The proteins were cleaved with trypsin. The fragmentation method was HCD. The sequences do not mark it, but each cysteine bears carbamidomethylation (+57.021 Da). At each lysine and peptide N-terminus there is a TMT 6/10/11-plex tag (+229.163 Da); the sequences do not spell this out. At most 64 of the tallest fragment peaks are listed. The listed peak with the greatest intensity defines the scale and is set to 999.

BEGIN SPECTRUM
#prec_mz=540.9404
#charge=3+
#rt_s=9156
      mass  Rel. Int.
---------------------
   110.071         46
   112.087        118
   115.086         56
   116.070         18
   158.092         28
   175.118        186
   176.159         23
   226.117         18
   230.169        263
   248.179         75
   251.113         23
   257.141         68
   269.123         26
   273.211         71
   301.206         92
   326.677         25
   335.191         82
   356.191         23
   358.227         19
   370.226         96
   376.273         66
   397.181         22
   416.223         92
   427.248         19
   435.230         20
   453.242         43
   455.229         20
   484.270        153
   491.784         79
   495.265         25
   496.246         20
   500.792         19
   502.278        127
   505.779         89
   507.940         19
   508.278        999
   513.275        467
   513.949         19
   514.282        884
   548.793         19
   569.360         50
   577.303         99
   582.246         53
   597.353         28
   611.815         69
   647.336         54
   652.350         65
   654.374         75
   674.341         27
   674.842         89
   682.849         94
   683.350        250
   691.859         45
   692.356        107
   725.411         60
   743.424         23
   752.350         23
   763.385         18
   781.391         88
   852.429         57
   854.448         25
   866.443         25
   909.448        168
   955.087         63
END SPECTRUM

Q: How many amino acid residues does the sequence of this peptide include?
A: Number of residues: 14.

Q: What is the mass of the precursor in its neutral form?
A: 1619.799 Da, calculated as (m/z − 1.00728) × 3.

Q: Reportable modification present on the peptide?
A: Yes, it has phosphorylation on S2.

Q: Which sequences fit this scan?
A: AS[+79.9663]GGIGAERPPSGR
Posterior probability: 99%
Close rivals: none found

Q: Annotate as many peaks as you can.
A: 508.278 = prec-H3PO4+++, 513.275 = y5, 230.169 = intact tag, 175.118 = y1, 909.448 = y9-NH3, 484.270 = b4-H3PO4, 112.087 = imm(R-NH3), 577.303 = y12++, 370.226 = b2-H3PO4, 416.223 = y4, 301.206 = b1, 505.779 = b9-H3PO4++, 781.391 = y7-NH3, 335.191 = y6++, 654.374 = b6-H3PO4, 273.211 = a1, 611.815 = y13-H3PO4++, 257.141 = y5++, 652.350 = y6-NH3, 725.411 = b7-H3PO4, 852.429 = y8-NH3, 582.246 = b4, 597.353 = b5-H3PO4, 158.092 = y1-NH3, 326.677 = y6-NH3++, 854.448 = b8-H3PO4, 495.265 = y5-H2O, 752.350 = b6, 496.246 = y5-NH3, 455.229 = y9-NH3++, 435.230 = y8++, 427.248 = b3-H3PO4, 548.793 = y11++